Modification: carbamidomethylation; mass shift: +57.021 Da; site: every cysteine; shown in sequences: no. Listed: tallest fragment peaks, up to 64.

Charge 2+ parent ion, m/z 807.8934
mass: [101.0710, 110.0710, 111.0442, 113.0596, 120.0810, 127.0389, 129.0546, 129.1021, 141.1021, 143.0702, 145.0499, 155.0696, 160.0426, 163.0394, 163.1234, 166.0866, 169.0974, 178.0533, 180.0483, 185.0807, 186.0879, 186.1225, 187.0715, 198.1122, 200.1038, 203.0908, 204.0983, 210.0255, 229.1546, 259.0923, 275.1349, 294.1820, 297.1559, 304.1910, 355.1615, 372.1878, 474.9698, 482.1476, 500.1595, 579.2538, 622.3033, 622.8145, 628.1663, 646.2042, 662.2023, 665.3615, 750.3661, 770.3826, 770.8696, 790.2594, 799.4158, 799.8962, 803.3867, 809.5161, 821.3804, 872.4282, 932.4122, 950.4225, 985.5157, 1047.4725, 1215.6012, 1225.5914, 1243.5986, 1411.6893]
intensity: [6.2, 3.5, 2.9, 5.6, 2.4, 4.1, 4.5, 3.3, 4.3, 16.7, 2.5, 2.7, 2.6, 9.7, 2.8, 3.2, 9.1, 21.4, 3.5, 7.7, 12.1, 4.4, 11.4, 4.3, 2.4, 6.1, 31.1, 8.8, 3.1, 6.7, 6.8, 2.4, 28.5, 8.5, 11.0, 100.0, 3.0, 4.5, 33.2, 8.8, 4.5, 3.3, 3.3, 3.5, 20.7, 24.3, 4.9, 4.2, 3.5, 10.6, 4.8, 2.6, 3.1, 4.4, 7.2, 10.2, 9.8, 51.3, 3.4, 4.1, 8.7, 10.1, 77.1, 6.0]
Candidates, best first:
- EELPGSHAEPPVPAQG (prob. 0.99)
Monoisotopic mass: 1613.7686 Da
Error: +2.3 ppm
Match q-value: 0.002
Organism: Homo sapiens
Order not shown by the fragments: L3-A8, P11-V12
Peak assignments: 372.1878 -> y4, 1243.5986 -> b12, 950.4225 -> b9, 204.0983 -> y2, 297.1559 -> int. PAQ, 665.3615 -> y7, 186.0879 -> y2-H2O, 187.0715 -> y2-NH3, 355.1615 -> y4-NH3, 1225.5914 -> b12-H2O, 932.4122 -> b9-H2O, 169.0974 -> int. PA, 579.2538 -> int. PGSHAE, 1215.6012 -> a12, 821.3804 -> b8, 275.1349 -> y3, 259.0923 -> b2, 101.0710 -> immonium Q, 1411.6893 -> b14, 622.3033 -> b12++, 141.1021 -> int. PA-CO, 770.3826 -> b15++, 1047.4725 -> b10, 110.0710 -> immonium H, 200.1038 -> int. AQ, 294.1820 -> int. PPV

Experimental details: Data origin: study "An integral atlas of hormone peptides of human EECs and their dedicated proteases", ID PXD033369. The sample derives from Homo sapiens. Sample details: genotype: CPE knockout. No protease step here; the peptides were measured undigested. Spectra were acquired on Orbitrap Exploris 480.